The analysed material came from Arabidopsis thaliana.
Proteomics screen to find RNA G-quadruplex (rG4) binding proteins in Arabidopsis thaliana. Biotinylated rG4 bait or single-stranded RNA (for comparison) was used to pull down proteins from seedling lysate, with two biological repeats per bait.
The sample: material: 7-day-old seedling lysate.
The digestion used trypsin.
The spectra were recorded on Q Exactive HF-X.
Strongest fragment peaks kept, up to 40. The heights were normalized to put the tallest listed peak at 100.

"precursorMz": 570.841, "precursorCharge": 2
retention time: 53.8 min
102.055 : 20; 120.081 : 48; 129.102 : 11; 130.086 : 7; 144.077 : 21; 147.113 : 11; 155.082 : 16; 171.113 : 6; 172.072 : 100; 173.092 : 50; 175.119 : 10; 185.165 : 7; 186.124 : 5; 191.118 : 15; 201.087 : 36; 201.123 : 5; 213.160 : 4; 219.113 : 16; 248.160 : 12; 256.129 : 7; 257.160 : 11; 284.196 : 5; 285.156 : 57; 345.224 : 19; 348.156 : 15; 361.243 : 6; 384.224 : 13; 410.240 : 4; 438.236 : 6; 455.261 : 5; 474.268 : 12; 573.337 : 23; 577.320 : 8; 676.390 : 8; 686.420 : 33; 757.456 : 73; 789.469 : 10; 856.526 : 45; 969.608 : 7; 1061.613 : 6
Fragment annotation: {"E immonium": 102.055, "a2": 144.077, "int GL": 171.113, "b2": 172.072, "y1": 175.119, "int LV-28": 185.165, "int LV": 213.160, "a3": 257.160, "int LVA": 284.196, "b3": 285.156, "y3": 345.224, "b4": 384.224, "b5": 455.261, "y4": 474.268, "y5": 573.337, "y6": 686.420, "y7": 757.456, "y8": 856.526, "y9": 969.608}
First choice: [+57.0215]-GGLVALVEGLR
P(correct): 0.70
Lower-ranked matches: none
Precursor neutral mass: 1139.667 Da